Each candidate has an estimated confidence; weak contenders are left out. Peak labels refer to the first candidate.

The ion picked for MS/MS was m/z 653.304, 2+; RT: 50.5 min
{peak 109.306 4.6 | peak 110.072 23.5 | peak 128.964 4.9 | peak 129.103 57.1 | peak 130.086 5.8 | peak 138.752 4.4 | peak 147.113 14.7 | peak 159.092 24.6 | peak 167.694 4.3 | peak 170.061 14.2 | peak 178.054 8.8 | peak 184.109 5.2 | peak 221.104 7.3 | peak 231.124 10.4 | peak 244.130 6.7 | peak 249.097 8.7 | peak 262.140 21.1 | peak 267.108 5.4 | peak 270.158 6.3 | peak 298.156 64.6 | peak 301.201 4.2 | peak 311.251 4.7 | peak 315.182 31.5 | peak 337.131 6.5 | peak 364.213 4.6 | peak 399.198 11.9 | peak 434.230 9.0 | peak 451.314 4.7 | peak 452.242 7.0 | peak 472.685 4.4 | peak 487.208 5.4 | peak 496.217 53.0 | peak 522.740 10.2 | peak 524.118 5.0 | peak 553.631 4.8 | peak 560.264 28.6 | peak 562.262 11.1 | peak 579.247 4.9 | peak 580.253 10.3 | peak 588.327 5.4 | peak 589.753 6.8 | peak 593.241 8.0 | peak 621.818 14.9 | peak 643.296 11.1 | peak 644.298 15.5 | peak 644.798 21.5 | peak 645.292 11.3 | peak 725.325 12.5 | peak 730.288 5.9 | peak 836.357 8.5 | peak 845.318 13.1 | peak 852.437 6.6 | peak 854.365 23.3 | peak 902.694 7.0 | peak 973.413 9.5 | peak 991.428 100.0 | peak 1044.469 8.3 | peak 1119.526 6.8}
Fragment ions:
m/z 110.072: Imm-H
m/z 129.103: y1-H2O
m/z 130.086: y1-NH3
m/z 147.113: y1
m/z 159.092: Imm-W
m/z 244.130: y2-H2O
m/z 249.097: int. HE-H2O
m/z 262.140: y2
m/z 267.108: int. HE
m/z 298.156: b2-NH3
m/z 315.182: b2
m/z 399.198: y3
m/z 434.230: b3-H2O
m/z 452.242: b3
m/z 487.208: y7-H2O^2
m/z 496.217: y7^2
m/z 522.740: b7^2
m/z 560.264: y8^2
m/z 562.262: y4
m/z 580.253: b8^2
m/z 644.298: p-H2O^2
m/z 644.798: p-NH3^2
m/z 725.325: y5
m/z 836.357: y6-H2O
m/z 854.365: y6
m/z 973.413: y7-H2O
m/z 991.428: y7
m/z 1044.469: b7
m/z 1119.526: y8
Putative peptide: WKHEYYHDK (almost certain, 99%)
Chemical formula: C62H80N16O16
Theoretical neutral mass: 1304.5938 Da
Bonds covered: 8 of 8
Protein match: 5'-3' exoribonuclease 1 (XRN1, P22147)
Species: Saccharomyces cerevisiae
Order taken from the database: none

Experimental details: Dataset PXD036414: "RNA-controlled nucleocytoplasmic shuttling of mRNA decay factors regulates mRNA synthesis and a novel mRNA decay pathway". The sample originates from Saccharomyces cerevisiae. Enzyme used for proteolysis: trypsin. How were the spectra acquired? On Q Exactive, using HCD.